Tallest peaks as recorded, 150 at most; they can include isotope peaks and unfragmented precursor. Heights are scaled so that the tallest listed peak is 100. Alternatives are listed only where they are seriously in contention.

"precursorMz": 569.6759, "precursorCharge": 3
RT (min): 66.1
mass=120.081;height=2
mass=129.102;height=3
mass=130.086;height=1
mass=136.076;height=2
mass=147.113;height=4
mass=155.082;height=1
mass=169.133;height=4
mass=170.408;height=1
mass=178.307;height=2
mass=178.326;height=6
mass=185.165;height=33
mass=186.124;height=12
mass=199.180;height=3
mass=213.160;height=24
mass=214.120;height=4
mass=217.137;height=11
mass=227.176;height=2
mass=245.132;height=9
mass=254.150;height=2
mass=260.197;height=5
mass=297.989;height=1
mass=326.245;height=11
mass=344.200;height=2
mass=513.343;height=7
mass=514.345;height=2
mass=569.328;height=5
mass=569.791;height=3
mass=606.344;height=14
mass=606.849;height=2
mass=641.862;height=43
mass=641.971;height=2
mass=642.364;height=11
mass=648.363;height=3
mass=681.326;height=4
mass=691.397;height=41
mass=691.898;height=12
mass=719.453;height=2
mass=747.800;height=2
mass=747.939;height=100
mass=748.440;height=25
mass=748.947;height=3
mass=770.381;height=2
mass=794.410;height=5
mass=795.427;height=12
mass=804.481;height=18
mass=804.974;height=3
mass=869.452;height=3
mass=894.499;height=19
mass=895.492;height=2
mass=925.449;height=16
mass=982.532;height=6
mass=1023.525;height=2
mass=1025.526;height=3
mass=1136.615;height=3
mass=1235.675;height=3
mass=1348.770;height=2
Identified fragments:
129.102,y1-18
130.086,y1-17
147.113,y1
155.082,PG internal
185.165,a2
199.180,LL-28 internal
213.160,b2
227.176,LL internal
254.150,PGV internal
260.197,y2
326.245,b3
513.343,y5
514.345,y5+i
606.344,y12^2
606.849,y12^2+i
641.862,y13^2
642.364,y13^2+i
691.397,y14^2
691.898,y14^2+i
747.939,y15^2
748.440,y15^2+i
748.947,y15^2+2i
804.481,y16^2
1348.770,b14
Proposed sequence: VLLVAGERDGALPGVLK
Match confidence: 99%
Modified residues: none; Elemental formula: C77H135N21O22; Calculated monoisotopic mass: 1706.0091 Da; Precursor error: -1.9 ppm; Share of listed intensity explained: 70%; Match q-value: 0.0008; Measured neutral mass: 1706.006 Da; Residues the ladder does not order: G6-L12, P13-G14

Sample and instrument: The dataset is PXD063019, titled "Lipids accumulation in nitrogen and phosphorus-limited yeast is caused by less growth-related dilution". The study covers Yarrowia lipolytica and Rhodotorula toruloides. Conditions of this sample: strain: IFO0880; material: cells; method: label-free data-dependent acquisition, Orbitrap Fusion Lumos. The digest was prepared with trypsin. The peptide ions were fragmented by HCD.